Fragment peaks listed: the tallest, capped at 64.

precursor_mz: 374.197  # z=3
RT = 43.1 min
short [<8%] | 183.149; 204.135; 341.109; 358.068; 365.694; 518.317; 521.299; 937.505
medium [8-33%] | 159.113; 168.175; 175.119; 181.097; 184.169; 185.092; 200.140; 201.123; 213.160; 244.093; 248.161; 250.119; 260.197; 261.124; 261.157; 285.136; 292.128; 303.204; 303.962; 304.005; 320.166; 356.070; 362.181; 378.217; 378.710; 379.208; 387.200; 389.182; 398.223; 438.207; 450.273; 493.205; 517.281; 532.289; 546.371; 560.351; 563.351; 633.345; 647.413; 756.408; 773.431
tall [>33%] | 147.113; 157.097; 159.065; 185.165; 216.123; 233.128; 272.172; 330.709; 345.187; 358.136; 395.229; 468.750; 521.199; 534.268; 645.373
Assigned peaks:
147.113	y1
248.161	y2
395.229	y3
532.289	y4
645.373	y5
773.431	y6
468.750	y7²⁺
517.281	y8²⁺
345.187	y8³⁺
185.092	b2
756.408	y6-NH3
378.217	y6-H2O²⁺
378.710	y6-NH3²⁺
157.097	a2
379.208	int. QIH
389.182	int. PYQ
Suggested sequence: SPYQIHFTK
Certainty: very high, 99%
Mods: none
Formula: C53H77N13O14
Monoisotopic mass: 1119.5713 Da
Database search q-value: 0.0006
Observed mass: 1119.569 Da
Specificity: one end was not made by the enzyme

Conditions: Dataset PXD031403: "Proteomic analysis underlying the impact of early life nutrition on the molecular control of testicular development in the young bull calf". Sample from Bos taurus. Conditions of this sample: material: testes parenchyma. Protein cleavage by trypsin. How were the spectra acquired? On Q Exactive, using HCD.